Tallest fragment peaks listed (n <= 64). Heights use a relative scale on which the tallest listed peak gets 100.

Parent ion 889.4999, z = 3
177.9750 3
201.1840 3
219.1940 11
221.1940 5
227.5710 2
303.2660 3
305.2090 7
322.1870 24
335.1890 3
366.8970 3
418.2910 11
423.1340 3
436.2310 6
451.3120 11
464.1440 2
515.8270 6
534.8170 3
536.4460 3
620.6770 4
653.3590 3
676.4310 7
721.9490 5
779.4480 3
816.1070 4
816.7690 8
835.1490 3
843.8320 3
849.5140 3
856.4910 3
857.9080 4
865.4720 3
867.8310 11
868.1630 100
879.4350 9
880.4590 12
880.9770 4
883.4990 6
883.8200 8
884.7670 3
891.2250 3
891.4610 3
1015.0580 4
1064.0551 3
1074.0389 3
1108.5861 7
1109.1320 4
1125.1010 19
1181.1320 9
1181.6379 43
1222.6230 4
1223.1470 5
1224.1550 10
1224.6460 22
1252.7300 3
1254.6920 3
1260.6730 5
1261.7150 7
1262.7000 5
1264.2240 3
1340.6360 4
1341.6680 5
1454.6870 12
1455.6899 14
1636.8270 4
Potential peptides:
1) (+304.21)-LGYNEVEDIIADM(+15.99)K(+304.21)K(+304.21), probability 90%
Modifications: an iTRAQ 8-plex tag on the N-terminus, oxidation on M13, an iTRAQ 8-plex tag on K14 and an iTRAQ 8-plex tag on K15
Chemical formula: C97[13C]21H196N27[15N]3O36S
Theoretical neutral mass: 2665.4765 Da
Precursor mass error: +0.5 ppm
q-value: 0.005
Protein's organism: Phaeodactylum tricornutum
Neutral mass: 2665.478 Da
Order taken from the database: G2-Y3, N4-E7, I9-D12, M13-K14
Matched peaks: parent-CH4SO+++ at 868.16, y14++ at 1125.10, b1+ at 418.29, y1+ at 451.31, parent-NH3+++ at 883.82, b14++ at 1108.59, tag ion at 305.21, y3++ at 515.83, parent-H2O+++ at 883.50, y7++ at 721.95, b12+ at 1636.83, y12++ at 1015.06, y8++ at 779.45

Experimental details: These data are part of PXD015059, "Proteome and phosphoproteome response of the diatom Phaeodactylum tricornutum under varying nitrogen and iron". This sample is of Phaeodactylum tricornutum origin. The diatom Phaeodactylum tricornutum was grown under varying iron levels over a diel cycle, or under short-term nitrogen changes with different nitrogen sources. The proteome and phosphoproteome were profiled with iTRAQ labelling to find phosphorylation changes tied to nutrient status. The protease here was trypsin. Instrument used: LTQ Orbitrap Velos.